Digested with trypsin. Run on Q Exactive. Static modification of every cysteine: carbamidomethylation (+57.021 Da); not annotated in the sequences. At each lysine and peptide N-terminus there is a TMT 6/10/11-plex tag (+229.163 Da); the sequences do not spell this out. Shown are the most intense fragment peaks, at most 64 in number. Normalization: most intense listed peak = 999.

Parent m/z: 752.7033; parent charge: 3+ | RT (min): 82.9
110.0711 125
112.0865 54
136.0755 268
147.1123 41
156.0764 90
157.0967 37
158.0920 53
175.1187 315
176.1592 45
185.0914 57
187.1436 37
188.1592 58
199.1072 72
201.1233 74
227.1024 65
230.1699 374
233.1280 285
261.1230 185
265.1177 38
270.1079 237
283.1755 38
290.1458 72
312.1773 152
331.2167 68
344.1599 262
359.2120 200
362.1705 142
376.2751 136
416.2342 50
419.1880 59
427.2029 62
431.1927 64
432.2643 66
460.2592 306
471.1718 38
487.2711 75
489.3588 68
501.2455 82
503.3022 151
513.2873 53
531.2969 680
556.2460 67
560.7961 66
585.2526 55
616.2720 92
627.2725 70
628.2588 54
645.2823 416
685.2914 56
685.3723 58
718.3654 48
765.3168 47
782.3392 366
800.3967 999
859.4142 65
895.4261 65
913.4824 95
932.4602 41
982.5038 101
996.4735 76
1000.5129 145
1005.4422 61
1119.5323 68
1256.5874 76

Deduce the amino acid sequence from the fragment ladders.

A neutral mass of 2255.088 Da follows from the precursor at m/z 752.7033 with charge 3+.

y ions, from the C-terminus, starting at water plus a proton (19.018):
y1 156.0764: +137.0586 = H
y2 312.1773: +156.1009 = R
y3 427.2029: +115.0256 = D
y4 556.2460: +129.0431 = E
y5 685.2914: +129.0454 = E
y6 782.3392: +97.0478 = P
y7 895.4261: +113.0869 = L/I
y8 996.4735: +101.0474 = T
y10 1256.5874: +260.1139 = a gap that may be L/I + M(+15.99), or P + Y (this step gives no order)
What is left from the last y ion to MH+: 999.51 = a gap, left open

In the b series, reading runs from the N-terminus and begins at a proton (1.007):
b1 359.2120: +358.2047 = E with the terminal +229.16
b2 460.2592: +101.0472 = T
b3 531.2969: +71.0377 = A
b5 685.3723: +154.0754 = a gap that may be G + P (this step gives no order)
b6 800.3967: +115.0244 = D
b7 913.4824: +113.0857 = L/I
b8 1000.5129: +87.0305 = S

Together the steps give ETA<154.0754>DLS<260.1139>TLPEEDRH, with each open stretch written as its mass. L stands for leucine or isoleucine, which have the same mass.

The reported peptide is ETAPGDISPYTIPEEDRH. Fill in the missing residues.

154.0754 Da is PG, whose residues add up to 154.074.
260.1139 Da is PY, whose residues add up to 260.116.
The whole peptide comes to 2255.091 Da, against 2255.088 measured.

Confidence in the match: high
Labelled peaks:
156.0764  y1 +H
312.1773  y2 +R
427.2029  y3 +D
556.2460  y4 +E
685.2914  y5 +E
782.3392  y6 +P
895.4261  y7 +I
996.4735  y8 +T
1256.5874  y10 +PY
359.2120  b1 +E
460.2592  b2 +T
531.2969  b3 +A
685.3723  b5 +PG
800.3967  b6 +D
913.4824  b7 +I
1000.5129  b8 +S
765.3168  y6-NH3
513.2873  b3-H2O
982.5038  b8-H2O
331.2167  a1
432.2643  a2
503.3022  a3
157.0967  int. SP-CO
185.0914  int. SP
199.1072  int. PE-CO
201.1233  int. IS
227.1024  int. PE
233.1280  int. PY-CO
261.1230  int. PY
265.1177  int. YT
270.1079  int. PGD
344.1599  int. PYT-H2O
362.1705  int. PYT
471.1718  int. PEED
627.2725  int. PEEDR
110.0711  immonium H
112.0865  immonium R-NH3
136.0755  immonium Y
230.1699  cleaved tag